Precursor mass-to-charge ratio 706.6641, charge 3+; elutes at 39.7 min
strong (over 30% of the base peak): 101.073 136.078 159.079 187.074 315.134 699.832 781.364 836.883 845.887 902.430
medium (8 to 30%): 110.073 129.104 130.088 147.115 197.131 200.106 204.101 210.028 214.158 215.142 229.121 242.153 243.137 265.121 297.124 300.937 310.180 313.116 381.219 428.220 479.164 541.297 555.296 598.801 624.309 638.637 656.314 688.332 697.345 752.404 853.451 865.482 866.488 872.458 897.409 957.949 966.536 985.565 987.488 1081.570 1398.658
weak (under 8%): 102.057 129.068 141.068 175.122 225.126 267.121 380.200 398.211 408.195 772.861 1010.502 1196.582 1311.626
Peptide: DAQIEYSDDDITKNEAYK (confidence 99%)
Modified residues: none | Calculated mass: 2116.9437 Da | Precursor mass error: +12.6 ppm | Explained intensity: 78% | Backbone bonds with an ion: 15 of 17 | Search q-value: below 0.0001 | Order not fixed by the main ion series: D1-A2, N14-E15
Peak labels:
b(3)	315.134
y(14)++	845.887
y(13)++	781.364
immonium Q	101.073
a(2)	159.079
y(15)++	902.430
b(2)	187.074
y(12)++	699.832
y(14)-H2O++	836.883
immonium Y	136.078
y(1)	147.115
y(7)	853.451
y(1)-H2O	129.104
b(4)	428.220
internal IT-H2O	197.131
y(2)	310.180
internal IE	243.137
y(16)-NH3++	957.949
internal QI-CO	214.158
y(11)++	656.314
y(3)	381.219
y(10)++	598.801
y(6)	752.404
y(5)	624.309
b(3)-H2O	297.124
y(1)-NH3	130.088
y(8)	966.536
y(12)	1398.658
y(9)	1081.570
internal DI	229.121
internal IT	215.142
internal AQ	200.106
internal QI	242.153
immonium E	102.057
internal IE-H2O	225.126
y(11)	1311.626

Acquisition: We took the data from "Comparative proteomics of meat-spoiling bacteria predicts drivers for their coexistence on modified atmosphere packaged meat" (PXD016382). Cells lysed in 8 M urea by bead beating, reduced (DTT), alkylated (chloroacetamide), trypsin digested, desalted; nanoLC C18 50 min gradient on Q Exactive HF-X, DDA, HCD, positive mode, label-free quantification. Conditions of this sample: material: bacterial cells; medium: meat simulation medium; time: exponential growth phase. The digesting enzyme was trypsin. These are HCD spectra acquired on Q Exactive HF-X.